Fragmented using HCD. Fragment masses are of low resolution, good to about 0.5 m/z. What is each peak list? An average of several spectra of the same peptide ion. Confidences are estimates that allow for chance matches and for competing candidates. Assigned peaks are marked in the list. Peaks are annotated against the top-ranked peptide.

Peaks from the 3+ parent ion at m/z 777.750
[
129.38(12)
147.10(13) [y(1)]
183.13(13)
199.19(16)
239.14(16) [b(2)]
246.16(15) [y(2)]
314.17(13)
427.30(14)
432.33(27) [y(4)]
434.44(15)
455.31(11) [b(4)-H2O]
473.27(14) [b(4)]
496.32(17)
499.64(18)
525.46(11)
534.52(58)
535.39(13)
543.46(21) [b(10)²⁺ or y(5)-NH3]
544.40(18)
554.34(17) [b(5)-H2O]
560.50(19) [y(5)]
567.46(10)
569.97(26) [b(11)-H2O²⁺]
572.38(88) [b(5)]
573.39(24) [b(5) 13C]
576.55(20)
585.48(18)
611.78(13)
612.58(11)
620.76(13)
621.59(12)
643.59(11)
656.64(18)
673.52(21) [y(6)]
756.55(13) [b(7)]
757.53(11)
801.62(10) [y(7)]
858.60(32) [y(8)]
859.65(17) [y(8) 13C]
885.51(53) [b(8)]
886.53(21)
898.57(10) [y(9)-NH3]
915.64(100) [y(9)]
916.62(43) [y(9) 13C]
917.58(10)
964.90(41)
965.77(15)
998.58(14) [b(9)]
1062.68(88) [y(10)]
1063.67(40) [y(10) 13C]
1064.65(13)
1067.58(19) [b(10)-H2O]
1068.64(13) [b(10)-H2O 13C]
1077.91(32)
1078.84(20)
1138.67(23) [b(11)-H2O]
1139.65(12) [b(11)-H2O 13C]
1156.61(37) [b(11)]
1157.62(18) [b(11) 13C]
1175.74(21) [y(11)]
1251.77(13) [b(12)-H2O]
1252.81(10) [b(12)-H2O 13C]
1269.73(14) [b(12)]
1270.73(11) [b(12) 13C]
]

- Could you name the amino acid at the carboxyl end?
  That is lysine (K).

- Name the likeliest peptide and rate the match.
  THSFVPSELSAIFGGQLQSVVK (confident, 99%)

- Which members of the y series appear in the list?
  y1, y2, y4, y5, y6, y7, y8, y9, y10 and y11.